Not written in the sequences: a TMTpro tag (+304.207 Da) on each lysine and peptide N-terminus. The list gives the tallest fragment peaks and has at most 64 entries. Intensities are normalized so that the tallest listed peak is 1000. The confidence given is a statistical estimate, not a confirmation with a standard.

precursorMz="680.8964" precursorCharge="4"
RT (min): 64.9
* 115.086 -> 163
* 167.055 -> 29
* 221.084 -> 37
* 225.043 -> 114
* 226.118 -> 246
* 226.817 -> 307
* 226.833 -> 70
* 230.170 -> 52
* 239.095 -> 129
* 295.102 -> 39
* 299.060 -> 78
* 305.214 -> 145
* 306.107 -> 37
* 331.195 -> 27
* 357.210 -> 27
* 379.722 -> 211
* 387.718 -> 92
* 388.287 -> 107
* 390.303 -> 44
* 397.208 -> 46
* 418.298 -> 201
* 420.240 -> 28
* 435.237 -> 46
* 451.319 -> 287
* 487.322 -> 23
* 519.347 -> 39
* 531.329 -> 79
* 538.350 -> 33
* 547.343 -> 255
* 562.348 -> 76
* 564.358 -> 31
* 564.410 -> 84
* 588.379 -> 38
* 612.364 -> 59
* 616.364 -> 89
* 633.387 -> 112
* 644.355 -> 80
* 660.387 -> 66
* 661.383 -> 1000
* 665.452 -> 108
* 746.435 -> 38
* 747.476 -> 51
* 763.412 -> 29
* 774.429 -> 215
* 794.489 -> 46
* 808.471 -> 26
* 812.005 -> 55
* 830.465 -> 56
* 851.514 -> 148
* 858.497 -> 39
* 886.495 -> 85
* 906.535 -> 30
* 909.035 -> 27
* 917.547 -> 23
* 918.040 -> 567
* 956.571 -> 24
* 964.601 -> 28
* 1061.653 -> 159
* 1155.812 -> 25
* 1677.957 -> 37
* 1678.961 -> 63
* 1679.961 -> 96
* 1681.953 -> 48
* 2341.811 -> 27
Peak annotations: 451.32: y1, 564.41: y2, 665.45: y3, 794.49: y4, 851.51: y5, 964.60: y6, 1061.65: y7, 531.33: y7(2+), 747.48: y8(2+), 812.01: y9(2+), 918.04: y11(2+), 612.36: y11(3+), 418.30: b1, 547.34: b2, 661.38: b3, 886.50: b5, 830.47: b9(2+), 909.04: y11-H2O(2+), 644.36: b3-NH3, 390.30: a1, 519.35: a2, 633.39: a3, 858.50: a5, 226.12: PQ internal, 397.21: PLGE internal, 562.35: EK internal, 774.43: PDEK internal, 305.21: whole tag
What it could be: {"IENPQPDEKPLGETLK": "99%"}
Molecular formula: C103[13C]21H205N23[15N]6O37
Monoisotopic mass: 2719.5578 Da
Stretches of unproven order: P4-Q5, P6-D7

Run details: Digest: trypsin. MS used: Orbitrap Fusion Lumos.